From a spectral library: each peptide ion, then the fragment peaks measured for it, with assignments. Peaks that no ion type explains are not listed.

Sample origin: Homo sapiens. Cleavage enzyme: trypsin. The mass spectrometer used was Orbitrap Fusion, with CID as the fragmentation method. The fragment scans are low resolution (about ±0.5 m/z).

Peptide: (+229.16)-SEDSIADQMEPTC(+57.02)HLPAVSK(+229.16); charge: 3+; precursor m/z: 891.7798
730.46[100] (y5)
972.52[63] (b15(2+))
1335.61[28] (b10)
915.99[26] (b14(2+))
731.43[22] (y5 isotope)
855.35[17] (y13-NH3(2+) or y13-H2O(2+))
843.53[16] (y6)
669.86[15] (y10(2+))
561.25[14] (b3)
947.49[13] (b7)
864.05[11] (y13(2+))
948.44[8] (b7 isotope)
463.29[7] (y2)
761.37[7] (b5)
1075.56[7] (b8)
1338.83[6] (y10)
1336.56[6] (b10 isotope)
1206.51[6] (b9)
376.34[6] (y1)
980.57[5] (y7)
648.39[4] (b4)
Confidence in the match: very high

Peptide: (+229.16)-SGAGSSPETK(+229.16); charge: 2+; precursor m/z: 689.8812
680.73[100] (precursor-H2O(2+))
477.33[51] (y2)
703.46[49] (y4)
676.49[48] (b6)
376.22[46] (y1)
902.40[33] (b8)
934.50[28] (y7)
790.52[26] (y5)
445.02[22] (b3)
589.29[20] (b5)
1062.51[19] (y9)
502.26[16] (b4)
1003.56[15] (b9)
417.22[14] (a3)
935.49[14] (y7 isotope)
903.39[13] (b8 isotope)
877.46[11] (y6)
Confidence in the match: very high

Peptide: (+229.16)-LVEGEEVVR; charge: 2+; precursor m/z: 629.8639
886.49[100] (b6)
916.51[94] (y8)
757.48[76] (b5)
688.39[75] (y6)
502.29[72] (y4)
985.60[71] (b7)
571.37[71] (b3)
343.31[66] (b1)
1084.65[54] (b8)
442.36[48] (b2)
373.28[46] (y3)
887.48[45] (b6 isotope)
917.47[32] (y8 isotope)
817.41[31] (y7)
620.96[30] (precursor-H2O(2+))
986.56[24] (b7 isotope)
315.23[23] (a1)
689.41[23] (y6 isotope)
1085.65[22] (b8 isotope)
572.37[20] (b3 isotope)
503.38[17] (y4 isotope)
758.47[16] (b5 isotope)
818.32[15] (y7 isotope)
257.17[13] (y2-NH3)
729.49[13] (a5)
374.19[12] (y3 isotope)
443.23[8] (b2 isotope)
799.33[7] (y7-H2O)
414.36[6] (a2)
858.45[6] (a6)
Confidence in the match: very high

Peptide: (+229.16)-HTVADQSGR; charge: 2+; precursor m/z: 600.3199
447.20[100] (y4)
753.43[85] (b5)
591.48[83] (precursor-H2O(2+))
567.44[42] (b3)
833.40[28] (y8)
367.21[20] (b1)
568.26[20] (b3 isotope)
754.38[17] (b5 isotope)
430.15[16] (y4-NH3)
638.37[12] (b4)
448.22[11] (y4 isotope)
633.28[11] (y6)
834.35[9] (y8 isotope)
175.27[7] (y1)
319.34[7] (y3)
Confidence in the match: very high

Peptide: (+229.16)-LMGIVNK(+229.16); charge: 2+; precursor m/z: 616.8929
890.66[100] (y6)
759.52[85] (y5)
343.37[73] (b1)
589.44[70] (y3)
644.52[52] (b4)
490.34[50] (y2)
474.35[49] (b2)
376.28[48] (y1)
607.63[46] (precursor-H2O(2+))
891.57[38] (y6 isotope)
743.40[36] (b5)
531.24[29] (b3)
315.39[27] (a1)
645.56[27] (b4 isotope)
760.44[24] (y5 isotope)
590.45[23] (y3 isotope)
744.43[19] (b5 isotope)
857.69[19] (b6)
473.37[18] (y2-NH3)
456.38[16] (b2-H2O)
Confidence in the match: very high

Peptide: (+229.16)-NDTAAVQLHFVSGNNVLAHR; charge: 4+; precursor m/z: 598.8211
496.29[100] (y4)
899.67[79] (b15(2+))
564.77[61] (y15(3+))
590.33[37] (b9(2+))
383.24[31] (y3)
713.51[31] (b11(2+))
842.63[29] (b14(2+))
497.25[28] (y4 isotope)
702.38[21] (b5)
542.30[15] (b3-H2O)
578.40[13] (y5-NH3)
675.96[13] (y12(2+))
949.15[11] (b16(2+))
560.31[8] (b3)
631.40[7] (b4)
384.40[6] (y3 isotope)
801.63[6] (b6)
703.44[6] (b5 isotope)
533.87[5] (y10(2+))
709.48[5] (y6)
Confidence in the match: very high